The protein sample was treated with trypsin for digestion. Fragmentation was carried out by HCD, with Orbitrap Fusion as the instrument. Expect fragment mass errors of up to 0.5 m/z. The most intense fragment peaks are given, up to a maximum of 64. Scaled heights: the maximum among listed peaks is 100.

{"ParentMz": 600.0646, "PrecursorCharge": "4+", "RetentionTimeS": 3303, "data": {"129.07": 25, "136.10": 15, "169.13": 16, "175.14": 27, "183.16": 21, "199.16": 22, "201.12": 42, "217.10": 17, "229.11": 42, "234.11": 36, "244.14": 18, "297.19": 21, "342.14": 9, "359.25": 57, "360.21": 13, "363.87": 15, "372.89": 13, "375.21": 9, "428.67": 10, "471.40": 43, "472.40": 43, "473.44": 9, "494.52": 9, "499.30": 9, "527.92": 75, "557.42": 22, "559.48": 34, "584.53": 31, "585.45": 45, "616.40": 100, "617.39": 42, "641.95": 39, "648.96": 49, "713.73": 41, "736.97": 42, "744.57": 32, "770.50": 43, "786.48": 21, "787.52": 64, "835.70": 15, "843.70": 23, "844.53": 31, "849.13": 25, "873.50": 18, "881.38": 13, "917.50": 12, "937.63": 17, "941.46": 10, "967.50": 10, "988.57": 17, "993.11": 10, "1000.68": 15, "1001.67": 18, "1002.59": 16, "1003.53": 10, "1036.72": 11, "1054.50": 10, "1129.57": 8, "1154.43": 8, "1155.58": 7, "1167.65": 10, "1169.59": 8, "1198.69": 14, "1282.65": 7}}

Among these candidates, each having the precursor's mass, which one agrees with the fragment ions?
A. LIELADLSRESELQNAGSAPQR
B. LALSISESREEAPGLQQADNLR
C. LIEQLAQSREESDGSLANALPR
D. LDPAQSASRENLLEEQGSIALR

Candidate D.

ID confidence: 99%
Assigned peaks:
y1: 175.14
a2: 201.12
b2: 229.11
y3: 359.25
y3+i: 360.21
y7²⁺: 372.89
y4: 472.40
y4+i: 473.44
y5: 559.48
b11²⁺: 585.45
y6: 616.40
y6+i: 617.39
b12²⁺: 641.95
y7: 744.57
b8: 770.50
y15-H2O²⁺: 849.13
y8: 873.50
y9: 1002.59
y9+i: 1003.53
y19²⁺: 1036.72
b11: 1169.59
b12: 1282.65